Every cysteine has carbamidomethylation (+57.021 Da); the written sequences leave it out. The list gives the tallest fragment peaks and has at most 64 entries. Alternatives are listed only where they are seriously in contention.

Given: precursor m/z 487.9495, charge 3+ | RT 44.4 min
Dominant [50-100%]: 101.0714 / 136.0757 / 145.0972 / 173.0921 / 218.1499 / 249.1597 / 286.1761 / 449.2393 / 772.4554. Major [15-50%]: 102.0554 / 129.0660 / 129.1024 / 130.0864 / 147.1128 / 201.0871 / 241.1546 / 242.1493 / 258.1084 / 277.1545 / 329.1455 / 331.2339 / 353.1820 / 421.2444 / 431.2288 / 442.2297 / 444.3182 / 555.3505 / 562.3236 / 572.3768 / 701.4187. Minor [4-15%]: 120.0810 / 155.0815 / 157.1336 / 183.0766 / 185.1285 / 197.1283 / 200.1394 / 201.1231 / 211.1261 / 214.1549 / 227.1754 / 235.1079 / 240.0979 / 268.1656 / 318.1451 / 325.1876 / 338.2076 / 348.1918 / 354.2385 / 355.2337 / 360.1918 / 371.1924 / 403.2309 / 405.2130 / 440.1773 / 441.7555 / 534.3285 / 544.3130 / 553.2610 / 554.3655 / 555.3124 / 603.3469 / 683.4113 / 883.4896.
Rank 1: TAIYLQAEQLLAK
Certainty: 0.99
Mods: none | Chemical formula: C67H112N16O20 | Mass error: +1.9 ppm | Share of listed intensity explained: 88% | Cleavages seen: 11 of 12 | Organism: Aliivibrio salmonicida | Neutral mass: 1460.827 Da | Order not shown by the fragments: T1-A2
Assignments:
101.0714: Q immonium
102.0554: E immonium
129.1024: y1-H2O
130.0864: y1-NH3
136.0757: Y immonium
145.0972: a2
147.1128: y1
155.0815: b2-H2O
157.1336: int AI-CO
173.0921: b2
183.0766: int AE-H2O
185.1285: int AI
200.1394: y2-H2O
201.0871: int AE
201.1231: y2-NH3
214.1549: int LQ-CO
218.1499: y2
227.1754: int LL
240.0979: int EQ-H2O
242.1493: int LQ
249.1597: int IY-CO
258.1084: int EQ
268.1656: b3-H2O
277.1545: int IY
286.1761: b3
329.1455: int QAE
331.2339: y3
348.1918: int AIY
353.1820: int EQL-H2O
355.2337: int QLL
371.1924: int EQL
405.2130: int YLQ
421.2444: a4
431.2288: b4-H2O
441.7555: y8-H2O^2+
442.2297: int LQAE
444.3182: y4
449.2393: b4
534.3285: a5
544.3130: b5-H2O
555.3505: y5-NH3
562.3236: b5
572.3768: y5
683.4113: y6-H2O
701.4187: y6
772.4554: y7
883.4896: y8-NH3

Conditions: The analysed material came from Aliivibrio salmonicida LFI1238. Conditions of this sample: strain: LFI1238; medium: minimal medium with 1% beta-chitin as sole carbon source; time: mid-exponential phase. Protease: trypsin. Mass spectrometer Q Exactive, fragmentation HCD.